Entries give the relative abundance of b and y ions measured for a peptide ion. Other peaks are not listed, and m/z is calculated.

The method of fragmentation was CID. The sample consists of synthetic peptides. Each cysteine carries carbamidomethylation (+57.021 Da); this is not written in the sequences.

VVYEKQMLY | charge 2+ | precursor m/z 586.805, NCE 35
182.0812	190	y1
199.1441	190	b2
295.1652	130	y2
362.2074	60	b3
426.2057	50	y3
439.7257	70	b7++
487.7362	659	y7++
491.2500	140	b4
496.2677	689	b8++
537.2704	30	y8++
554.2643	50	y4
619.3450	30	b5
682.3593	130	y5
747.4036	60	b6
811.4019	140	y6
878.4440	310	b7
974.4652	999	y7
991.5281	839	b8
1073.5336	20	y8

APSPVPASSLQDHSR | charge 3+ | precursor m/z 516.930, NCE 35
169.0972	70	b2
256.1292	88	b3
399.2099	53	y3
452.2504	53	b5
549.3031	894	b6
598.8046	70	y11++
642.2954	35	y5
647.3309	806	y12++
690.8469	999	y13++
739.3734	35	y14++
1097.5334	18	y10

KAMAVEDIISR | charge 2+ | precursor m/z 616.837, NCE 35
175.1190	20	y1
200.1394	70	b2
251.1463	20	b5++
262.1510	70	y2
302.1767	30	y5++
331.1798	70	b3
366.6980	10	y6++
373.1811	50	b7++
375.2350	100	y3
402.2169	170	b4
416.2322	20	y7++
429.7231	10	b8++
451.7507	30	y8++
486.2652	40	b9++
488.3191	669	y4
501.2854	280	b5
517.2710	30	y9++
529.7812	10	b10++
552.7896	20	y10++
603.3461	340	y5
630.3279	60	b6
732.3887	999	y6
745.3549	380	b7
831.4570	879	y7
858.4390	80	b8
902.4942	779	y8
971.5230	90	b9
1033.5347	919	y9
1058.5551	60	b10
1104.5718	949	y10

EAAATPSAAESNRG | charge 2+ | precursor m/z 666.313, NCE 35
201.0870	10	b2
272.1241	40	b3
343.1612	30	b4
346.1833	10	y3
433.2154	40	y4
444.2089	210	b5
444.7121	40	y9++
495.2360	70	y10++
530.7545	20	y11++
541.2617	30	b6
562.2579	70	y5
566.2731	60	y12++
601.7916	20	y13++
628.2937	120	b7
628.7969	50	b13++
633.2951	60	y6
699.3308	20	b8
704.3322	30	y7
770.3679	20	b9
791.3642	30	y8
888.4170	999	y9
899.4105	30	b10
986.4425	10	b11
989.4647	200	y10
1060.5018	40	y11
1131.5389	20	y12

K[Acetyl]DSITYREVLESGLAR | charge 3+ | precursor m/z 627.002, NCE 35
243.6316	10	b4++
246.1561	30	y2
286.1397	190	b2
316.6718	20	y6++
359.2401	40	y3
373.1718	130	b3
416.2616	280	y4
422.7480	30	y8++
453.7376	80	b7++
486.2558	30	b4
487.2693	20	y9++
503.2936	480	y5
518.2589	220	b8++
565.3198	80	y10++
567.7931	360	b9++
587.3035	30	b5
632.3362	150	y6
646.8515	140	y11++
688.8564	270	b11++
697.3754	420	y12++
732.3724	190	b12++
745.4203	629	y7
750.3668	30	b6
753.9174	140	y13++
760.8832	40	b13++
797.4334	999	y14++
817.4252	40	b14++
844.4887	50	y8
852.9438	30	b15++
854.9468	260	y15++
906.4680	20	b7
973.5313	30	y9
1035.5105	50	b8
1134.5790	100	b9
1247.6631	30	b10

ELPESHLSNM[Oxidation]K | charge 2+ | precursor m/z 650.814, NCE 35
408.1911	14	y3
416.7027	14	y7++
495.2232	57	y4
529.7504	999	y9++
586.2924	128	y10++
608.3073	29	y5
745.3661	29	y6
806.4043	29	b7
832.3982	57	y7
1058.4935	86	y9

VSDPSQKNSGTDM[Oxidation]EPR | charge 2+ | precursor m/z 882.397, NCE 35
272.1717	40	y2
548.2497	90	y4
614.2780	20	b6
731.8332	999	y13++
742.3730	20	b7
789.3467	40	y14++
821.3458	30	y7
832.8627	30	y15++
856.4159	20	b8
908.3778	40	y8
1022.4208	110	y9
1150.5157	40	y10
1216.5441	60	b12
1492.6221	40	b14

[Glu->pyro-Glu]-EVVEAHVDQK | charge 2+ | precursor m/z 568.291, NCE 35
275.1714	250	y2
310.1761	80	b3
313.6665	10	y5++
349.1850	50	y6++
390.1983	200	y3
413.7063	80	y7++
439.2187	80	b4
463.2405	140	y8++
489.2667	160	y4
510.2558	20	b5
626.3256	230	y5
647.3148	210	b6
697.3628	210	y6
746.3832	200	b7
826.4053	100	y7
861.4101	999	b8
989.4687	110	b9

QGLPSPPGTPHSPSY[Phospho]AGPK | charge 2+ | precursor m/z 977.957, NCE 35
301.1870	10	y3
483.2562	10	b5
688.3057	40	y13++
736.8322	999	y14++
780.3481	20	y15++
799.3386	50	y7
828.8745	719	y16++
835.4308	10	b9
885.4166	70	y17++
886.3706	80	y8
904.9038	10	b18++
913.9273	90	y18++
932.4836	20	b10
1023.4296	10	y9
1120.4823	170	y10
1156.5746	10	b12
1221.5300	30	y11
1278.5514	10	y12
1375.6042	30	y13
1472.6570	60	y14